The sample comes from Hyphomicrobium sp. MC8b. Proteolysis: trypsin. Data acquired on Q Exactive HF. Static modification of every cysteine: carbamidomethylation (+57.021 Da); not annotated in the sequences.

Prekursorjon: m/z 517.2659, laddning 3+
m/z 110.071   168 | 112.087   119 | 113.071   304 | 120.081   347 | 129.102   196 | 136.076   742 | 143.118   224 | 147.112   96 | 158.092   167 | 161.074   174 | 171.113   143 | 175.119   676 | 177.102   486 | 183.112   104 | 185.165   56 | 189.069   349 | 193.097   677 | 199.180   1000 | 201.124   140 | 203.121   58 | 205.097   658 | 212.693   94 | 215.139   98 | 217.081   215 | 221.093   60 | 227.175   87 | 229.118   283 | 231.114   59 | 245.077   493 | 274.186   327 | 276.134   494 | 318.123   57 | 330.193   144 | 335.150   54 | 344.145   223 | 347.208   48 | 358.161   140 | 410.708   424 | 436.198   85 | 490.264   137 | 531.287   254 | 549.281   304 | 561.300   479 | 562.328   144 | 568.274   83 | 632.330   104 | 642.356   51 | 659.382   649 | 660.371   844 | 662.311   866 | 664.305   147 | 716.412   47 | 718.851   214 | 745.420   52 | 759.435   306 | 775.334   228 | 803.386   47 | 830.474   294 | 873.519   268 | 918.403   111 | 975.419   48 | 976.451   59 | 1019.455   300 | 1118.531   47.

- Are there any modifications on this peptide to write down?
  No, there is none to report.

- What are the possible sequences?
  LIGMVTDRDITCR
Chance of being right: 0.99

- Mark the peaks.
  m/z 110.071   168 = ? | 112.087   119 = imm. R-NH3 | 113.071   304 = ? | 120.081   347 = ? | 129.102   196 = ? | 136.076   742 = ? | 143.118   224 = ? | 147.112   96 = ? | 158.092   167 = y1-NH3 | 161.074   174 = ? | 171.113   143 = ? | 175.119   676 = y1 | 177.102   486 = ? | 183.112   104 = ? | 185.165   56 = ? | 189.069   349 = ? | 193.097   677 = ? | 199.180   1000 = a2 | 201.124   140 = ? | 203.121   58 = ? | 205.097   658 = ? | 212.693   94 = ? | 215.139   98 = ? | 217.081   215 = ? | 221.093   60 = ? | 227.175   87 = b2 | 229.118   283 = ? | 231.114   59 = ? | 245.077   493 = ? | 274.186   327 = ? | 276.134   494 = ? | 318.123   57 = y2-NH3 | 330.193   144 = ? | 335.150   54 = y2 | 344.145   223 = ? | 347.208   48 = ? | 358.161   140 = ? | 410.708   424 = y6++ | 436.198   85 = y3 | 490.264   137 = ? | 531.287   254 = ? | 549.281   304 = y4 | 561.300   479 = ? | 562.328   144 = ? | 568.274   83 = y9++ | 632.330   104 = ? | 642.356   51 = ? | 659.382   649 = ? | 660.371   844 = ? | 662.311   866 = y11++ | 664.305   147 = y5 | 716.412   47 = ? | 718.851   214 = y12++ | 745.420   52 = ? | 759.435   306 = ? | 775.334   228 = ? | 803.386   47 = y6-NH3 | 830.474   294 = ? | 873.519   268 = ? | 918.403   111 = y7-NH3 | 975.419   48 = ? | 976.451   59 = ? | 1019.455   300 = y8-NH3 | 1118.531   47 = y9-NH3.

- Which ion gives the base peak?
  mz=199.180; ion=a2; description=the first 2 residues (LI), charge 1+, minus CO

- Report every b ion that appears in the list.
  b2.